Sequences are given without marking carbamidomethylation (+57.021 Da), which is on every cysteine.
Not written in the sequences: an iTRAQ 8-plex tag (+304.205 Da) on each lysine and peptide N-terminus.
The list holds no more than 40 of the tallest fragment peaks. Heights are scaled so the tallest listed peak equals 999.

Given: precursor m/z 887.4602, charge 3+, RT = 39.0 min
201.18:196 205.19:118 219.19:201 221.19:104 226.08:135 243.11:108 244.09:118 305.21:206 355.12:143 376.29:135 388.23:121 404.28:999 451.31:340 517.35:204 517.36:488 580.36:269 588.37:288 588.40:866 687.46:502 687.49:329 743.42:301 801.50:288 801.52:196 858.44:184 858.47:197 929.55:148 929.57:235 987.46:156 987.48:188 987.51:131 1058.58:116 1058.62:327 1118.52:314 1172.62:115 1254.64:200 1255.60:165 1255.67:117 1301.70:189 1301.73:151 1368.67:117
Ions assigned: 451.31 y1 +K, 580.36 y2 +E, 743.42 y3 +Y, 858.44 y4 +D, 987.48 y5 +E, 1118.52 y6 +M, 987.46 y13^2, 404.28 b1 +V, 517.36 b2 +L, 588.40 b3 +A, 687.46 b4 +V, 801.52 b5 +N, 929.57 b6 +Q, 1058.62 b7 +E, 1301.70 b9 +NE, 376.29 a1, 243.11 internal NQ
Putative IDs: {"VLAVNQENEQLMEDYEK": "99%"}
Modifications: only the fixed ones
Chemical formula: C101[13C]14H186N28[15N]2O39S
Calculated mass: 2659.3625 Da
Explained intensity: 60%
Backbone bonds with an ion: 14 of 16
Protein: Actinin alpha 1 (ACTN1, A0ABI8ADT8)
Taxon: Felis catus

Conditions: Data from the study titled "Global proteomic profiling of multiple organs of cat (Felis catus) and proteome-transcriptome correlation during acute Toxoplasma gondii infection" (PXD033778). Sample: Felis catus. Experimental condition: time: 7 days post-infection. Digestion enzyme: trypsin. Instrument = TripleTOF 5600.